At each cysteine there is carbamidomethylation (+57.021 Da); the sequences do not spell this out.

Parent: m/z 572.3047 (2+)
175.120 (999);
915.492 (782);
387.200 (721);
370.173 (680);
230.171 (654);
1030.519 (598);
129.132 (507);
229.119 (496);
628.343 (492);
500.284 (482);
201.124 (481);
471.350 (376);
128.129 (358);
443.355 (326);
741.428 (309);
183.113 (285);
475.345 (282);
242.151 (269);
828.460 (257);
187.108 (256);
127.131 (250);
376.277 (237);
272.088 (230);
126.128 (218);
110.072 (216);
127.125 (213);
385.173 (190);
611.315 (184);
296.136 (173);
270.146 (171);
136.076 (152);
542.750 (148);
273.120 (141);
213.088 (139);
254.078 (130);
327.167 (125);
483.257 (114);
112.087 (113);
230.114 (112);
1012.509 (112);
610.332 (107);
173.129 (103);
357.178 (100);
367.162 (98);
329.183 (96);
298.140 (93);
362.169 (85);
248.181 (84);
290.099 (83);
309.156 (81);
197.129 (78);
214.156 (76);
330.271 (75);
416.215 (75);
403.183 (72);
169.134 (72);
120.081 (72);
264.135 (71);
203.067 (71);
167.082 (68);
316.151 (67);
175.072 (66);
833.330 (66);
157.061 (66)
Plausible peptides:
1) IN[Deamidated]SSLQLPDR, probability 99%
Error: +1.5 ppm
Cleavages seen: 8 of 9
Source protein: Semaphorin-4B (Sema4b, Q62179)
Protein's organism: Mus musculus
Measured neutral mass: 1142.595 Da
Stretches of unproven order: P8-D9
Marked peaks: y1 175.120, y3 387.200, y4 500.284, y5 628.343, y6 741.428, y7 828.460, y8 915.492, y9 1030.519, b2 229.119, b3 316.151, b4 403.183, y2-NH3 273.120, y3-NH3 370.173, y4-NH3 483.257, y5-H2O 610.332, y5-NH3 611.315, y9-H2O 1012.509, b3-H2O 298.140, b4-H2O 385.173, a2 201.124, int SS-H2O 157.061, int SS 175.072, int N[Deamidated]S 203.067, int PD 213.088, int LQ-CO 214.156, int LQ 242.151, int N[Deamidated]SS-H2O 272.088, int N[Deamidated]SS 290.099, int SLQ 329.183, int SSLQ 416.215, immonium R-NH3 112.087

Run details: Origin (species): Mus musculus. Islet proteins digested, TMT labeled, sequential TiO2 enrichment of phosphopeptides and formerly sialylated N-linked glycopeptides; LC-MS/MS on Orbitrap Fusion Lumos and Q Exactive HF.